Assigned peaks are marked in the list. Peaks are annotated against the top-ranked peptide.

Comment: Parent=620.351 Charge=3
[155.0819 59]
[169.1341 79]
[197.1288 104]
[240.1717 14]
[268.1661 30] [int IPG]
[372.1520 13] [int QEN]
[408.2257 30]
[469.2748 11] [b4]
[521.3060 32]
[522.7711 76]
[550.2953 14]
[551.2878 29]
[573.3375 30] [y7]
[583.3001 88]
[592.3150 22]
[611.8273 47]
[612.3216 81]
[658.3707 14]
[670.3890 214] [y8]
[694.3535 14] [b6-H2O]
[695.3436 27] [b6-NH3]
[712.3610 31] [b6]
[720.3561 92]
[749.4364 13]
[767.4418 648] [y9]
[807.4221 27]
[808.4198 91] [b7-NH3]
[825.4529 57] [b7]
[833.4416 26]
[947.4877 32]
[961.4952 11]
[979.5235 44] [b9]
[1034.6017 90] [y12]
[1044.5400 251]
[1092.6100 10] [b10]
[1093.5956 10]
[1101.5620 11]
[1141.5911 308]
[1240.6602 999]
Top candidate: QLVQENIPGLPPGGGLAAK [very likely]
Mods: none | Elemental formula: C83H139N23O25 | Cleavages seen: 7 of 18 | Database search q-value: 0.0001 | Order not fixed by the main ion series: Q1-Q4, E5-N6, P8-G9, G13-K19

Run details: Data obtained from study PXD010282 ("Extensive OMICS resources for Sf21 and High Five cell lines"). Species listed for the study: Spodoptera frugiperda and Trichoplusia ni. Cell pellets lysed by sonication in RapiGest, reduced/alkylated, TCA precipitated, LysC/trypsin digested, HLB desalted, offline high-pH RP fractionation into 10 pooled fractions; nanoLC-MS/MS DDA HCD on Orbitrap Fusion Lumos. Conditions of this sample: strain: High Five; material: cells; extract: tryptic peptides, high pH reversed-phase prefractionated; method: MaxQuant Andromeda peak list, HCD FTMS. The digestion used trypsin. Processing: isotope clusters collapsed and converted to charge 1; other peaks left as measured.